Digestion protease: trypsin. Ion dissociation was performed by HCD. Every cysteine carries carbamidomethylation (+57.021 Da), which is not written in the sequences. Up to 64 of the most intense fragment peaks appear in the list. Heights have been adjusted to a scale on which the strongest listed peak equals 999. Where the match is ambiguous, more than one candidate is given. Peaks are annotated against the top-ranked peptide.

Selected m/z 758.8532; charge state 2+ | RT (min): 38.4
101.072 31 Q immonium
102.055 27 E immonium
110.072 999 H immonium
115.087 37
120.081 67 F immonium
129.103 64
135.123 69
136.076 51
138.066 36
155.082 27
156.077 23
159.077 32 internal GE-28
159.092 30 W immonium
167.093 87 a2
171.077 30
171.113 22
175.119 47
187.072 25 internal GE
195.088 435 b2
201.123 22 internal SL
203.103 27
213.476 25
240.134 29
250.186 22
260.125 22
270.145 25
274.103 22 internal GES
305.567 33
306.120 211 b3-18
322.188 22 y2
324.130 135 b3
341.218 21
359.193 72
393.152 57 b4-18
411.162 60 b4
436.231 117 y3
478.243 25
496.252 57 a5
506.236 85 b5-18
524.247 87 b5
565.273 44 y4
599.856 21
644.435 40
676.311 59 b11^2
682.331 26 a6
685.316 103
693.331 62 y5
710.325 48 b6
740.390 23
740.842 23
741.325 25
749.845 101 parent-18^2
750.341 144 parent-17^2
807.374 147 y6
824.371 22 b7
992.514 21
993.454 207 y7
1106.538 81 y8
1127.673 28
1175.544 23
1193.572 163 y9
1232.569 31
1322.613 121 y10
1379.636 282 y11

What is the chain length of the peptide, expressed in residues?
Peptide length = 12 residues.

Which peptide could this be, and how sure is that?
- HGESLWNQENRF, 99%

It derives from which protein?
Phosphoglycerate mutase 2 (Pgam2, O70250), residues 11 to 22.

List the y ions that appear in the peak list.
y2, y3, y4, y5, y6, y7, y8, y9, y10 and y11.

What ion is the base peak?
m/z 110.072 is H immonium: the immonium ion of histidine.

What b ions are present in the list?
b2, b3, b4, b5, b6, b7 and b11.